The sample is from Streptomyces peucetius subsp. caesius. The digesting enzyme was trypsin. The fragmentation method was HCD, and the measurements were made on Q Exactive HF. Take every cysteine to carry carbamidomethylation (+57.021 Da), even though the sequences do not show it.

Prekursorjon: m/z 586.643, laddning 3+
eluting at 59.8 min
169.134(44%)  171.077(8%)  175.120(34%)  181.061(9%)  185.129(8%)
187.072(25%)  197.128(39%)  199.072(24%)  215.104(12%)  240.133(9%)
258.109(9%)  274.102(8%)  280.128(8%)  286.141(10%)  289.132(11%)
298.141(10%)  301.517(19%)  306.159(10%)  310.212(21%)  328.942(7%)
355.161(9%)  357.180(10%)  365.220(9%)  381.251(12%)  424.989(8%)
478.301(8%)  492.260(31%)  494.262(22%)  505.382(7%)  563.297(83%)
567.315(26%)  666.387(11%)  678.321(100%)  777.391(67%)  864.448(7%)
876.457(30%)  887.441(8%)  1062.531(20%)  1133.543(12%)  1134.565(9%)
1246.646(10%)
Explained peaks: 175.120 = y1 +R, 306.159 = y2 +M, 492.260 = y4 +SV, 563.297 = y5 +A, 678.321 = y6 +D, 777.391 = y7 +V, 876.457 = y8 +V, 1062.531 = y10 +GE, 1246.646 = y12 +LA, 289.132 = y2-NH3, 199.072 = b2-H2O, 298.141 = b3-H2O, 494.262 = b5-H2O, 864.448 = b9-H2O, 169.134 = int. VP-CO, 185.129 = int. LA, 187.072 = int. GE, 197.128 = int. VP, 215.104 = int. VD, 258.109 = int. AGE, 274.102 = int. DAS, 286.141 = int. GEV, 310.212 = int. PVL, 381.251 = int. PVLA, 567.315 = int. PVLAGE
Ranked matches:
* ESVPVLAGEVVDASVMR (very high)
Elemental formula: C75H128N20O26S; Matched intensity: 82%; Bond coverage: 9 of 16; Source protein: Isocitrate dehydrogenase [NADP] (OGH68_02870, A0ABY6I0M4); Protein's organism: Streptomyces peucetius; Stretches of unproven order: E1-V5, L6-A7, G8-E9, S14-V15